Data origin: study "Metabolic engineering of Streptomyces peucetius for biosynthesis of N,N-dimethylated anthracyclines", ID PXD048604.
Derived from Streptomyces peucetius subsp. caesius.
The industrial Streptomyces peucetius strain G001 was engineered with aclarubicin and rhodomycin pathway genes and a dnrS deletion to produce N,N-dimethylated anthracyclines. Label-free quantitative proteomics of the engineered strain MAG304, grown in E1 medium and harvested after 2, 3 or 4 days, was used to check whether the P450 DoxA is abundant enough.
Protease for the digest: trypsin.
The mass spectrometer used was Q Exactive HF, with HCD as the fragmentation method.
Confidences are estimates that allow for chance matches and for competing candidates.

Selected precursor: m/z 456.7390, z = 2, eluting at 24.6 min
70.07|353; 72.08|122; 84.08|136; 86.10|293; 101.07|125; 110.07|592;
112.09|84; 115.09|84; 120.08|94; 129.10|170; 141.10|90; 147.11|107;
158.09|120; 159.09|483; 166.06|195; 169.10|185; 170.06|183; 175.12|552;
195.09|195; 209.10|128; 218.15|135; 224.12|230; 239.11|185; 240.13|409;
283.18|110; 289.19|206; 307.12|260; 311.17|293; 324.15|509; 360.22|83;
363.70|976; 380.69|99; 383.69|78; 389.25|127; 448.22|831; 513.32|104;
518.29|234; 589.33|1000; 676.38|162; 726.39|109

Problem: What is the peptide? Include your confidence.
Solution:
1. WHAETLR (99%)

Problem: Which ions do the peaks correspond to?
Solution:
m/z 175.12: y_1 +R
m/z 389.25: y_3 +TL
m/z 518.29: y_4 +E
m/z 589.33: y_5 +A
m/z 726.39: y_6 +H
m/z 363.70: y_6++
m/z 324.15: b_2 +WH
m/z 158.09: y_1-NH3
m/z 448.22: p-NH3++
m/z 209.10: internal HA
m/z 86.10: imm(L/I)
m/z 110.07: imm(H)
m/z 112.09: imm(R-NH3)
m/z 159.09: imm(W)

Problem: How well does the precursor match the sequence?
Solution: Theoretical m/z 456.7380; mass error +2.3 ppm.

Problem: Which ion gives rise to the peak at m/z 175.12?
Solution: The ion at m/z 175.12 is y_1, corresponding to the last residue (R), charge 1+.

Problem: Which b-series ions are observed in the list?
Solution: b2.

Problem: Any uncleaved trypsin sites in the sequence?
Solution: Missed sites: 0.